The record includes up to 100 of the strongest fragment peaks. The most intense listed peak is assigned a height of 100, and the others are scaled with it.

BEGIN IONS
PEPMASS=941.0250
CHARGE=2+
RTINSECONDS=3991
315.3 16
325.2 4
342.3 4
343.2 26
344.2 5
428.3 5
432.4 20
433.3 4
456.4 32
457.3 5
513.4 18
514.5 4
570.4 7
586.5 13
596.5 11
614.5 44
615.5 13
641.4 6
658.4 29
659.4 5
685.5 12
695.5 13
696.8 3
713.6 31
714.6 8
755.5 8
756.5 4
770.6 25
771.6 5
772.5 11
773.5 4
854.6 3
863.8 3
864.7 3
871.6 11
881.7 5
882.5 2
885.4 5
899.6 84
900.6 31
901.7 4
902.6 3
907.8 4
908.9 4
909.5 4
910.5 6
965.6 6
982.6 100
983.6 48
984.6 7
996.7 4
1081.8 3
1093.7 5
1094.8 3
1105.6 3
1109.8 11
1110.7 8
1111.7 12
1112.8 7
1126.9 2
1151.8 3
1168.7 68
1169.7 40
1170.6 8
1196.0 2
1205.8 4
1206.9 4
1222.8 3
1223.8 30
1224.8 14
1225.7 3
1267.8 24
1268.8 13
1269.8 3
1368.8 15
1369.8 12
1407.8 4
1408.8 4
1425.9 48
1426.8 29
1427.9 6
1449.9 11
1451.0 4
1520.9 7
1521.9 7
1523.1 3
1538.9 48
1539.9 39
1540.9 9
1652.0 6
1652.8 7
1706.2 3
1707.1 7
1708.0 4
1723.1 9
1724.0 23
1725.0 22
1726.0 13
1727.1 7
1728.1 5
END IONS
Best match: [TMT6plex]-ILGTVGEPINPEAWR
Conf.: confident, 99%
Mods: a TMT 6/10/11-plex tag on the N-terminus
Monoisotopic mass: 1880.0359 Da
Bonds covered: 12 of 14
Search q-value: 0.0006
Taxon: Pelagomonas calceolata
Neutral mass: 1880.035 Da
Residues the ladder does not order: P11-E12, A13-W14
Peak assignments: 982.6: y8, 899.6: b7, 1168.7: y10, 1538.9: y14, 983.6: y8 13C, 1425.9: y13, 614.5: b4, 1169.7: y10 13C, 1539.9: y14 13C, 456.4: b2, 900.6: b7 13C, 713.6: b5, 1223.8: b10, 658.4: y5, 1426.8: y13 13C, 343.2: b1 or y2-H2O, 770.6: b6, 1267.8: y11, 432.4: y3, 513.4: b3, 315.3: a1, 1368.8: y12, 1224.8: b10 13C, 1268.8: y11 13C, 695.5: b5-H2O, 586.5: a4, 615.5: b4 13C, 1111.7: y9, 1369.8: y12 13C, 596.5: b4-H2O, 772.5: y6, 1449.9: b12, 1109.8: b9, 871.6: a7, 1110.7: b9 13C, 714.6: b5 13C, 755.5: y6-NH3, 1707.1: b14, 1112.8: y9 13C, 641.4: y5-NH3, 965.6: y8-NH3, 659.4: y5 13C, 1093.7: y9-H2O, 771.6: b6 13C, 457.3: b2 13C, 881.7: b7-H2O, 1451.0: b12 13C, 1205.8: b10-H2O, 433.3: y3 13C, 514.5: b3 13C, 756.5: y6-NH3 13C, 1408.8: y13-NH3, 1708.0: b14 13C, 996.7: b8, 1407.8: y13-H2O, 773.5: y6 13C, 1081.8: a9, 1094.8: y9-H2O 13C, 882.5: b7-H2O 13C

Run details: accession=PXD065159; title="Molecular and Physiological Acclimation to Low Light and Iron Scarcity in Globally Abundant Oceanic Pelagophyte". Origin (species): Pelagomonas calceolata. Sample details: strain: CCMP1756; material: cells; medium: Aquil synthetic seawater; mixed conditions: iron replete, deplete and resupply at high and low light, day and night, plus pooled reference; fraction: 4. Enzyme used for proteolysis: trypsin. Mass spectrometer: LTQ Orbitrap Velos. Fragmentation method: CID. Expect fragment mass errors of up to 0.5 m/z.